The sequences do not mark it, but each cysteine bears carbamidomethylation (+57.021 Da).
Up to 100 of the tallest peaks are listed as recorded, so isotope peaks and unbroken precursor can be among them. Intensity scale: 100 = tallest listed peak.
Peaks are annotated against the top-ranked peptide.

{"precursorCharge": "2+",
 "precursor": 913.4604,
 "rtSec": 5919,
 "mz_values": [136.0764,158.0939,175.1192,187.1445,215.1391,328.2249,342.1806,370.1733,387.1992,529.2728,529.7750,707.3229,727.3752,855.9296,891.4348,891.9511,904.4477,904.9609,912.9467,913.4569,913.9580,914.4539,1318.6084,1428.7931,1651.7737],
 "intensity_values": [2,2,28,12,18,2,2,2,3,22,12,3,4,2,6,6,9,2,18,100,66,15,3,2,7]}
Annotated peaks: 175.1192 is y1+ +R; 387.1992 is y3+ +PD; 727.3752 is y7+; 529.2728 is y10++ +SSR; 215.1391 is b2+ +TI; 328.2249 is b3+ +I; 158.0939 is y1-NH3+; 370.1733 is y3-NH3+; 1318.6084 is y12-NH3+; 187.1445 is a2+; 904.4477 is precursor-H2O++; 913.4569 is precursor++; 136.0764 is imm Y; 529.7750 is y10++ M+1; 913.9580 is precursor++ M+1; 914.4539 is precursor++ M+2
Best hit: TIIYYDSSRPSGVPDR, probability 0.90
Modified residues: none
Formula: C80H124N22O27
Theoretical neutral mass: 1824.9006 Da
Matched intensity: 86%
Bonds covered: 6 of 15
Observed mass: 1824.906 Da

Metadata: Species: Canis lupus familiaris. Serum from healthy and Leishmania-infected dogs was pooled and processed by enrichment and fractionation to build a DDA spectral library for later SWATH-MS. Pooled serum digested with trypsin, optionally ProteoMiner-enriched or SCX-fractionated (100, 200, 400 mM NH4HCO3); iRT peptides added; nanoLC 120 min gradient, Q Exactive Plus DDA Top10. Sample details: material: serum; extract: SCX elution 100 mM NH4HCO3. Digested with trypsin.